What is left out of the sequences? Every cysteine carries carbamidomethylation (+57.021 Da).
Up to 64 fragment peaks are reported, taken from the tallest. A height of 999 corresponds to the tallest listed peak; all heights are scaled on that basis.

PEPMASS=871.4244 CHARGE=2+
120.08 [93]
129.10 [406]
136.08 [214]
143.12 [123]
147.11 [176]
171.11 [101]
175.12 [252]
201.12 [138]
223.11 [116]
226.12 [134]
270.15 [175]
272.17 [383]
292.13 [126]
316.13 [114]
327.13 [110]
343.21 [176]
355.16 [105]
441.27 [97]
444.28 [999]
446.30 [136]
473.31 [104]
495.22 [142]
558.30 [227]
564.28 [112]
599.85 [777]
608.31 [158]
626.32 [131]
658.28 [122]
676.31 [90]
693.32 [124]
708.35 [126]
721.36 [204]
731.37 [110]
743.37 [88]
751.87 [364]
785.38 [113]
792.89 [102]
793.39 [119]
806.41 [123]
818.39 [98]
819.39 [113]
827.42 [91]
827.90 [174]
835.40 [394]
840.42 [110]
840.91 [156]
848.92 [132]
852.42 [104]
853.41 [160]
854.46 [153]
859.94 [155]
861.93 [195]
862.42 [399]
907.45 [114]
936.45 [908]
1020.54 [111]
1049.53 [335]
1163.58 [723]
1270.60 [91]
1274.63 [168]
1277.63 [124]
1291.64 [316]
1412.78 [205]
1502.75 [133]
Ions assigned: y1 (175.12) | y2 (272.17) | y3 (343.21) | y5 (558.30) | y6 (721.36) | y7 (835.40) | y8 (936.45) | y9 (1049.53) | y10 (1163.58) | y11 (1291.64) | b2 (201.12) | b6 (693.32) | b7 (806.41) | b8 (907.45) | b3-18 (270.15) | precursor-18^2 (862.42) | int(YQ) (292.13) | Imm-Y (136.08)
Proposed peptide: ISSYQNLTNYNTAPR
Est. probability: 90%
PTMs: none
Formula: C75H116N22O26
Error: -5.1 ppm
Matched intensity: 40%
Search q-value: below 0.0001
Observed mass: 1740.834 Da

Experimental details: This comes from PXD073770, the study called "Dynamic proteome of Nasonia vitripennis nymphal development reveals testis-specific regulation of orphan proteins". The origin of the sample is Nasonia vitripennis. The peptides come from proteins digested with trypsin. Analysis was carried out on Q Exactive HF.